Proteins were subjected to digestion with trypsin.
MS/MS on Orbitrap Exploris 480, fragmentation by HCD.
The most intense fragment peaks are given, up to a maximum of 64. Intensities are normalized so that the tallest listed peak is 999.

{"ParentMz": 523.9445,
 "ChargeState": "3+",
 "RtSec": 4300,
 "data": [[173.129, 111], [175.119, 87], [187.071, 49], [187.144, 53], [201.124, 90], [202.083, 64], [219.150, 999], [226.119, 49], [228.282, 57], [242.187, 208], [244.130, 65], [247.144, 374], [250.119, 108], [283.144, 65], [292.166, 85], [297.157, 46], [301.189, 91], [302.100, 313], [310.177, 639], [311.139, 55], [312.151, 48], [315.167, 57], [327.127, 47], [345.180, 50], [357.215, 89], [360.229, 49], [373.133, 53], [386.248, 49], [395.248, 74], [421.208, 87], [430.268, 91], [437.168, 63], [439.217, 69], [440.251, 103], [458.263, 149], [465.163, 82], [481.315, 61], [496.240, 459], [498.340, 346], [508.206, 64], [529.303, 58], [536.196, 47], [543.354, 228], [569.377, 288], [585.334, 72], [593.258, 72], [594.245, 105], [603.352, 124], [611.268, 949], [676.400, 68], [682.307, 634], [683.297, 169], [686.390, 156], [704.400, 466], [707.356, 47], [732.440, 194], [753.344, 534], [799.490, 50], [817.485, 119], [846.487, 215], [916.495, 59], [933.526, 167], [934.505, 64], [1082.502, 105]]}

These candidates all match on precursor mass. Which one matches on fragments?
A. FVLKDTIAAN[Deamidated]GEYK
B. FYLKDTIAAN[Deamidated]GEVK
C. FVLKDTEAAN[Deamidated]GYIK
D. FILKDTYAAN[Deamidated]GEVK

Option A, FVLKDTIAAN[Deamidated]GEYK. Matched b and y ions by option: 12 for A, 2 for B, 5 for C and 1 for D.

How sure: very strong
Identified fragments: y2 +YK = 310.177 | y3 +E = 439.217 | y4 +G = 496.240 | y5 +N[Deamidated] = 611.268 | y6 +A = 682.307 | y7 +A = 753.344 | y10 +DTI = 1082.502 | b2 +FV = 247.144 | b3 +L = 360.229 | b5 +KD = 603.352 | b6 +T = 704.400 | b7 +I = 817.485 | y2-H2O = 292.166 | y3-H2O = 421.208 | y5-H2O = 593.258 | y5-NH3 = 594.245 | b6-H2O = 686.390 | a2 = 219.150 | a6 = 676.400 | int. AN[Deamidated] = 187.071 | int. LK = 242.187 | int. KD = 244.130 | int. N[Deamidated]GE = 302.100 | int. KDT = 345.180 | int. LKD = 357.215 | int. AN[Deamidated]GE = 373.133 | int. LKDT = 458.263 | int. N[Deamidated]GEY = 465.163